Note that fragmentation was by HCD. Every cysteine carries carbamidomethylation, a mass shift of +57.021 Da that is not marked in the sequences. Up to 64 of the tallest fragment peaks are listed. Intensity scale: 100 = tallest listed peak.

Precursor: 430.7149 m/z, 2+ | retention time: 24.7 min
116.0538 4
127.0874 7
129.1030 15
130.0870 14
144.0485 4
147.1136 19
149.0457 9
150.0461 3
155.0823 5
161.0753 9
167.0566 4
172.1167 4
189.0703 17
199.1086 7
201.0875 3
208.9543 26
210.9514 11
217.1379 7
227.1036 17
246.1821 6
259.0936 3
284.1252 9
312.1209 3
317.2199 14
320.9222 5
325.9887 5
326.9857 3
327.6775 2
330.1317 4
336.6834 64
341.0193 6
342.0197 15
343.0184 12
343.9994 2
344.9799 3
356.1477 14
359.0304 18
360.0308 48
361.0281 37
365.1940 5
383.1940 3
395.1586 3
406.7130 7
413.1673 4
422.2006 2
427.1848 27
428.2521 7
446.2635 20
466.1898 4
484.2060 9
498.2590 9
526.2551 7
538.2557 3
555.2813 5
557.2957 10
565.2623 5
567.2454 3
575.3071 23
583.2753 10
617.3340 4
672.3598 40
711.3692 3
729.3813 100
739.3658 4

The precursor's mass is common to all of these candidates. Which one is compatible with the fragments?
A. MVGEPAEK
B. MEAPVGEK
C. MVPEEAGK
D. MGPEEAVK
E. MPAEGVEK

Select D (MGPEEAVK). Matches (b and y ions) = 3 for A, 3 for B, 3 for C, 10 for D and 3 for E.

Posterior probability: 99%
Assigned peaks:
127.0874  internal GP-CO
129.1030  y1-H2O
130.0870  y1-NH3
147.1136  y1
155.0823  internal GP
161.0753  a2
189.0703  b2
199.1086  internal PE-CO
201.0875  internal EA
227.1036  internal PE
246.1821  y2
259.0936  internal EE
284.1252  internal GPE
312.1209  internal EEA-H2O
317.2199  y3
327.6775  y6-H2O 2+
330.1317  internal EEA
336.6834  y6 2+
356.1477  internal PEE
365.1940  y7 2+
413.1673  internal GPEE
422.2006  precursor-NH3 2+
427.1848  internal PEEA
428.2521  y4-H2O
446.2635  y4
526.2551  internal PEEAV
557.2957  y5-H2O
575.3071  y5
672.3598  y6
711.3692  y7-H2O
729.3813  y7